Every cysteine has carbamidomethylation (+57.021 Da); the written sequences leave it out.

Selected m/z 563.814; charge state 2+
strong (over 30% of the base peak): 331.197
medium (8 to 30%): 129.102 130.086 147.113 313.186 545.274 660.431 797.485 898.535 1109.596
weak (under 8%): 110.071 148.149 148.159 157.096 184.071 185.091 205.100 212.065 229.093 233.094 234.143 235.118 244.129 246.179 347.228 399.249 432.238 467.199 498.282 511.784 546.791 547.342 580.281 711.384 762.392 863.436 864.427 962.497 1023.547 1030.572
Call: NNTHLSITVK
Chance of being right: 0.99
Modifications: none
Calculated monoisotopic mass: 1125.6142 Da
Explained intensity: 39%
Bonds covered: 7 of 9
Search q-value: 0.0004
Observed mass: 1125.613 Da
Order taken from the database: S6-I7
Peak identities:
| m/z | ion |
|---|---|
| 147.11 | y1 |
| 246.18 | y2 |
| 347.23 | y3 |
| 547.34 | y5 |
| 660.43 | y6 |
| 797.49 | y7 |
| 399.25 | y7^2 |
| 898.54 | y8 |
| 229.09 | b2 |
| 467.20 | b4 |
| 580.28 | b5 |
| 129.10 | y1-18 |
| 130.09 | y1-17 |
| 498.28 | y9-17^2 |
| 212.07 | b2-17 |
| 762.39 | b7-18 |
| 863.44 | b8-18 |
| 864.43 | b8-17 |
| 962.50 | b9-18 |
| 110.07 | immonium H |

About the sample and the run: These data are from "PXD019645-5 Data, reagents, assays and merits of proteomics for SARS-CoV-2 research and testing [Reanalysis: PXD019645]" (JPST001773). Proteolytic enzyme: trypsin. Measurements were performed with Orbitrap Fusion Lumos as the instrument.